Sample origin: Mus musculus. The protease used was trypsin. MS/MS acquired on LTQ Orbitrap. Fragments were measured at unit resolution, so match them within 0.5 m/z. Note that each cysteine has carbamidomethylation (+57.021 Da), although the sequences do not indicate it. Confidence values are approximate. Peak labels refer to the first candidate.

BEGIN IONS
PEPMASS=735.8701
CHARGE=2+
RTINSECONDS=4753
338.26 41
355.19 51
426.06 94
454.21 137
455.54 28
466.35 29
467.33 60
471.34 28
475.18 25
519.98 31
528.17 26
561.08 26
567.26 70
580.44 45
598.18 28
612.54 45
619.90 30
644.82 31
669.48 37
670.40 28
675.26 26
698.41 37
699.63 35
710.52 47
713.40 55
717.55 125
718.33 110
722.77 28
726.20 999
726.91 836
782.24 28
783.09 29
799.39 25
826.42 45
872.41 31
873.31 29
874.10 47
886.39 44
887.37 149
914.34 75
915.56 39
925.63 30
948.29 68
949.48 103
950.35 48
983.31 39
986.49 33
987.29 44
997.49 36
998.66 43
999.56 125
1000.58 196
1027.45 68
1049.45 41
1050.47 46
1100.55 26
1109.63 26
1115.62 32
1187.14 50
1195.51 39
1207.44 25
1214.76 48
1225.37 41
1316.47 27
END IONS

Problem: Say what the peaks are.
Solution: 338.26 = y3, 467.33 = y4, 580.44 = y5, 887.37 = y7, 1000.58 = y8, 1214.76 = y10, 471.34 = b4, 710.52 = y6-NH3, 355.19 = b3-NH3, 454.21 = b4-NH3, 567.26 = b5-NH3, 986.49 = b8-H2O, 1115.62 = b9-H2O, 726.91 = p-H2O^2

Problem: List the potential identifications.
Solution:
1. QQDVLCFLEANK(+6.02) | secure

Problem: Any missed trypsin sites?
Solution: It has none.

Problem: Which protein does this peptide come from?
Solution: Adapter Sh3bgrl (Sh3bgrl, Q9JJU8), residues 20 to 31.

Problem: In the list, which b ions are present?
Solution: b4.